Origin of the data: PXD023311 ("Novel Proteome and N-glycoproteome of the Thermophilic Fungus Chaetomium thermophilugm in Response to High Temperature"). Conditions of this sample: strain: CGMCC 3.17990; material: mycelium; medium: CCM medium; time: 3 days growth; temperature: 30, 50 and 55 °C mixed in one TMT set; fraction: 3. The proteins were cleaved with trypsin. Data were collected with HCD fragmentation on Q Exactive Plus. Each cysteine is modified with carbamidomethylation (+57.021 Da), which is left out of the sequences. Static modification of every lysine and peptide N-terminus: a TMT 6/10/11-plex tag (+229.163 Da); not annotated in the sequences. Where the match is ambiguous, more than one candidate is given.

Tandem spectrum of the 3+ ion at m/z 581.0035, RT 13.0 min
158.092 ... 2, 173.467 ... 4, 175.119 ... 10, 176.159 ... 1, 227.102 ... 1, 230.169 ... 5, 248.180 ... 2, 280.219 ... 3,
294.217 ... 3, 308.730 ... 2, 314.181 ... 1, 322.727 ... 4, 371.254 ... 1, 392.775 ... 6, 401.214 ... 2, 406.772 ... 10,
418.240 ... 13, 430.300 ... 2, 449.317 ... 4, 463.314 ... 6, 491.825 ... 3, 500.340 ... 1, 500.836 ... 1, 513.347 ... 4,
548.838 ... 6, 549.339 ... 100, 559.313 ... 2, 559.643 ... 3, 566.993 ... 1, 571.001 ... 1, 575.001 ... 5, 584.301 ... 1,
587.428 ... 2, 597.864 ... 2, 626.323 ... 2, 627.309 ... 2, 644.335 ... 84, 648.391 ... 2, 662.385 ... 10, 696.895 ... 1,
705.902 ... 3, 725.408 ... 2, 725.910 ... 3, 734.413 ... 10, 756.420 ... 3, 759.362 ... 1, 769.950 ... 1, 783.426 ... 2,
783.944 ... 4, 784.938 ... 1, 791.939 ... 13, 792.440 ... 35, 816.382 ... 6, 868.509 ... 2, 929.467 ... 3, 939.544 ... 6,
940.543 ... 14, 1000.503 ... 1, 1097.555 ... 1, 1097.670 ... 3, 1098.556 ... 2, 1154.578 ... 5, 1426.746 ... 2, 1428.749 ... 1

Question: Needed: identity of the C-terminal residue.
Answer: Arginine [R].

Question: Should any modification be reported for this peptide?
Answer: No, none.

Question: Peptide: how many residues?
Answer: A total of 13 residues.

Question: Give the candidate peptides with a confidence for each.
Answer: KGPALGDPESGVR
P(correct): 0.99
Other candidates: nothing close

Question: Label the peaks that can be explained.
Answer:
158.092  y1-NH3
175.119  y1
227.102  internal PE
230.169  cleaved tag
294.217  b1++
314.181  y3-NH3
322.727  b2++
371.254  b3++
401.214  y4-NH3
406.772  b4++
418.240  y4
463.314  b5++
491.825  b6++
549.339  b7++
575.001  p-H2O+++
587.428  b1
597.864  b8++
626.323  y6-H2O
627.309  y6-NH3
644.335  y6
662.385  b9++
696.895  b10-H2O++
705.902  b10++
725.408  b11-H2O++
725.910  b11-H2O++ 13C
734.413  b11++
759.362  y7
783.944  b12++
816.382  y8
929.467  y9
1000.503  y10
1097.555  y11
1097.670  b7
1098.556  y11 13C
1154.578  y12